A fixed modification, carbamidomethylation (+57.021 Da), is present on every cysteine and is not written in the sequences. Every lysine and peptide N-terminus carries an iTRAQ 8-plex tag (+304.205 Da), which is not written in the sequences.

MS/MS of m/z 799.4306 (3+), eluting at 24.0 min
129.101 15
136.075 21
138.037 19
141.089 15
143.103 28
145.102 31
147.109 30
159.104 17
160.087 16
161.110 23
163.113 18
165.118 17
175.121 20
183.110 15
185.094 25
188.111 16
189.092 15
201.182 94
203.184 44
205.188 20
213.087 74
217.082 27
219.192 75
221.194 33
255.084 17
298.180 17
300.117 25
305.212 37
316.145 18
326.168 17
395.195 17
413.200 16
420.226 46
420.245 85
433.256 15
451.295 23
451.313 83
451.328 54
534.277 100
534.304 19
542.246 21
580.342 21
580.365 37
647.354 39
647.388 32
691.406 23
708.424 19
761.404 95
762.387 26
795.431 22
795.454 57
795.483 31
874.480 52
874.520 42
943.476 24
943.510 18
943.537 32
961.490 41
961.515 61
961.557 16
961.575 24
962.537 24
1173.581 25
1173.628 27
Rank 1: N[Deamidated]NINLSPDISEVSQEK
Probability correct: 0.60
Other candidates: NN[Deamidated]INLSPDISEVSQEK, probability 0.40
Protein: MINDY deubiquitinase domain-containing protein (Ahy_B05g079158, A0A444Z918); Residues: 83-98; Species: Arachis hypogaea
Peak annotations (first sequence): 451.31 = y1 +K, 580.37 = y2 +E, 708.42 = y3 +Q, 795.45 = y4 +S, 420.25 = b1 +N[Deamidated], 534.28 = b2 +N, 647.35 = b3 +I, 761.40 = b4 +N, 874.48 = b5 +L, 961.52 = b6 +S, 1173.63 = b8 +PD, 691.41 = y3-NH3, 943.51 = b6-H2O, 300.12 = internal SPD, 316.15 = internal DIS, 326.17 = internal PDI, 413.20 = internal LSPD, 305.21 = tag ion

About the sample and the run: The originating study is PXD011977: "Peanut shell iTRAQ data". Taxonomy: Arachis hypogaea. The sample: run type: fraction series; material: shell; extract: high-pH reversed-phase peptide fraction; itraq channels: mixed treatment conditions. Enzyme used for proteolysis: trypsin. Analysis was carried out on TripleTOF 5600.